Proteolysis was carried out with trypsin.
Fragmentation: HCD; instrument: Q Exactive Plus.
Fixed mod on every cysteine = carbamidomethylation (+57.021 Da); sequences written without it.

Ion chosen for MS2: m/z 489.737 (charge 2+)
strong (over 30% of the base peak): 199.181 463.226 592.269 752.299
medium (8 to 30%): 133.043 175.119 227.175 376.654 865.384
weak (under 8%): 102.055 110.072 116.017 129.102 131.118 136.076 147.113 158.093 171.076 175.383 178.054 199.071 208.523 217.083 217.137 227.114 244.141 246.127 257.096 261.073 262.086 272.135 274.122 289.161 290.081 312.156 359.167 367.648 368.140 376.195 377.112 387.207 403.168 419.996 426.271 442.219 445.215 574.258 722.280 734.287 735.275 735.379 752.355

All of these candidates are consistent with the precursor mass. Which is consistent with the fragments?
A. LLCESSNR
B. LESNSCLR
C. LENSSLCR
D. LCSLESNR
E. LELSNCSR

A.

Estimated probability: 99%
Matched peaks: y1 +R = 175.119; y2 +N = 289.161; y3 +S = 376.195; y4 +S = 463.226; y5 +E = 592.269; y6 +C = 752.299; y6++ = 376.654; y7 +L = 865.384; b2 +LL = 227.175; b3 +C = 387.207; y1-NH3 = 158.093; y2-NH3 = 272.135; y3-NH3 = 359.167; y4-H2O = 445.215; y5-H2O = 574.258; y6-H2O = 734.287; y6-NH3 = 735.275; y6-H2O++ = 367.648; y6-NH3++ = 368.140; a2 = 199.181; int(ES-H2O) = 199.071; int(ES) = 217.083; int(LC-CO) = 246.127; int(CE-CO) = 262.086; int(LC) = 274.122; int(CE) = 290.081; int(CES) = 377.112; int(LCE) = 403.168; immonium E = 102.055; immonium C(cam) = 133.043